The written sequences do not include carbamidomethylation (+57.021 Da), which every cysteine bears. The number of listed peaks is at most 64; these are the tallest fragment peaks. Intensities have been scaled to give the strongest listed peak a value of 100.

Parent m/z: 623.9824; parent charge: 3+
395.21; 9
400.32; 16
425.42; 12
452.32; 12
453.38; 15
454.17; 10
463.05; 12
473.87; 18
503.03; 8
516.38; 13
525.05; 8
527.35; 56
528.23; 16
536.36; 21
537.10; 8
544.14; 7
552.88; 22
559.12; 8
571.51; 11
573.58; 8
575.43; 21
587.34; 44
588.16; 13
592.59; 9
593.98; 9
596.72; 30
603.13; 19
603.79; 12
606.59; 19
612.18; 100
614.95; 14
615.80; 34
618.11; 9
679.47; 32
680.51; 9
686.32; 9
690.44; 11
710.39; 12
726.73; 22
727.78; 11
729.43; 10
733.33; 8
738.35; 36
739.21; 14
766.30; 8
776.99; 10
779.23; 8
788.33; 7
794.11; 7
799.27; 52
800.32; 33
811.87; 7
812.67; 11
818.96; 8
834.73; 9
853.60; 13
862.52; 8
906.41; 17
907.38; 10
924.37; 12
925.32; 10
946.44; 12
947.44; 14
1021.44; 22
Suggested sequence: ERVEDGIFGTSGGIGFTK [secure, 99%]
Chemical formula: C82H128N22O28; Theoretical neutral mass: 1868.9268 Da; Mass error: -0.8 ppm; Backbone bonds with an ion: 8 of 17; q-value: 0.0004; Protein's organism: Ceratopteris richardii; Order taken from the database: E1-G6, G9-T10, G12-I14, T17-K18
Fragment annotation:
395.21; 9 (y3)
400.32; 16 (b7^2+)
425.42; 12 (?)
452.32; 12 (y4)
453.38; 15 (?)
454.17; 10 (?)
463.05; 12 (y10^2+)
473.87; 18 (b8^2+)
503.03; 8 (?)
516.38; 13 (?)
525.05; 8 (?)
527.35; 56 (?)
528.23; 16 (?)
536.36; 21 (y11^2+)
537.10; 8 (?)
544.14; 7 (?)
552.88; 22 (b10^2+)
559.12; 8 (?)
571.51; 11 (?)
573.58; 8 (?)
575.43; 21 (?)
587.34; 44 (b11-18^2+)
588.16; 13 (?)
592.59; 9 (?)
593.98; 9 (?)
596.72; 30 (?)
603.13; 19 (?)
603.79; 12 (?)
606.59; 19 (?)
612.18; 100 (b5-17 or y13-18^2+)
614.95; 14 (?)
615.80; 34 (b12-18^2+)
618.11; 9 (precursor-18^3+)
679.47; 32 (y7)
680.51; 9 (y7 isotope)
686.32; 9 (b6)
690.44; 11 (?)
710.39; 12 (?)
726.73; 22 (?)
727.78; 11 (?)
729.43; 10 (?)
733.33; 8 (?)
738.35; 36 (b15^2+)
739.21; 14 (?)
766.30; 8 (y8)
776.99; 10 (?)
779.23; 8 (?)
788.33; 7 (?)
794.11; 7 (?)
799.27; 52 (b7)
800.32; 33 (b7 isotope)
811.87; 7 (b16^2+)
812.67; 11 (?)
818.96; 8 (?)
834.73; 9 (?)
853.60; 13 (?)
862.52; 8 (?)
906.41; 17 (?)
907.38; 10 (?)
924.37; 12 (y10)
925.32; 10 (?)
946.44; 12 (b8)
947.44; 14 (?)
1021.44; 22 (?)

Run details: Organism of origin: Ceratopteris richardii. Sample conditions: run type: fraction series; material: frond extract; extract: native extract, size exclusion chromatography. The protein sample was treated with trypsin for digestion. Acquisition instrument: Orbitrap Fusion. Low-resolution MS/MS; allow 0.5 m/z on fragment masses.